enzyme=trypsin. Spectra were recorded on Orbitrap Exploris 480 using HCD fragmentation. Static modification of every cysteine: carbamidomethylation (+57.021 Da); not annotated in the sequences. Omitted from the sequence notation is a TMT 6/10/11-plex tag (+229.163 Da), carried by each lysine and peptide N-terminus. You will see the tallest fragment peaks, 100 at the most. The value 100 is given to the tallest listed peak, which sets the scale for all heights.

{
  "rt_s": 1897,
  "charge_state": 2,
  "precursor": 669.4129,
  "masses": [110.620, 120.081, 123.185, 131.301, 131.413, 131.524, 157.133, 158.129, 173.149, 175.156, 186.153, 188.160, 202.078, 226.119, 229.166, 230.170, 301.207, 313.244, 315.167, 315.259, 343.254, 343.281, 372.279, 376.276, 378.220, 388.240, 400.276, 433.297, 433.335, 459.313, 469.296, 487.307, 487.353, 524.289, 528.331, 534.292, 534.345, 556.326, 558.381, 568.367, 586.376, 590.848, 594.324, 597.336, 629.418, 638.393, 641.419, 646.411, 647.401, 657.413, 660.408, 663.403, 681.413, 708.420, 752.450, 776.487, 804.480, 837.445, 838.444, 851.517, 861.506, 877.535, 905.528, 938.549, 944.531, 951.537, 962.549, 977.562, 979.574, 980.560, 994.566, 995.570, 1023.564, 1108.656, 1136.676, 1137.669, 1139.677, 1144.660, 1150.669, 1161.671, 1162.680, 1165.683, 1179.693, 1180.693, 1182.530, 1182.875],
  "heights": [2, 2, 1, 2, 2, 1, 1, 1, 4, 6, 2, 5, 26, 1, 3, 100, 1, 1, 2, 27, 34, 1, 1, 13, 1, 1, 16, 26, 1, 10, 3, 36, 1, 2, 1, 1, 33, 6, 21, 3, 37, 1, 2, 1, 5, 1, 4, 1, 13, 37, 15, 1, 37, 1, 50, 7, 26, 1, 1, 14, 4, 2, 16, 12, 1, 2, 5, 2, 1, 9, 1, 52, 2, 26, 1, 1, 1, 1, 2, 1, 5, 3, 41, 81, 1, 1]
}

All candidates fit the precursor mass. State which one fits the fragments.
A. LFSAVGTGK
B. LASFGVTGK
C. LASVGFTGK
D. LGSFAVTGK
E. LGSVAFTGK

Answer: E, LGSVAFTGK.

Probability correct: 99%
Marked peaks: {"immonium F": 120.08, "whole tag": 230.17, "int GSVA": 315.17, "a_1": 315.26, "b_1": 343.25, "a_2": 372.28, "y_1": 376.28, "b_2": 400.28, "y_2": 433.30, "a_3": 459.31, "b_3-H2O": 469.30, "b_3": 487.31, "y_3": 534.35, "a_4": 558.38, "b_4-H2O": 568.37, "b_4": 586.38, "a_5": 629.42, "b_5": 657.41, "p-H2O(2+)": 660.41, "y_4-H2O": 663.40, "y_4": 681.41, "y_5": 752.45, "a_6": 776.49, "b_6": 804.48, "y_6": 851.52, "a_7": 877.54, "b_7": 905.53, "y_7": 938.55, "b_8-H2O": 944.53, "b_8": 962.55, "y_8-H2O": 977.56, "y_8": 995.57}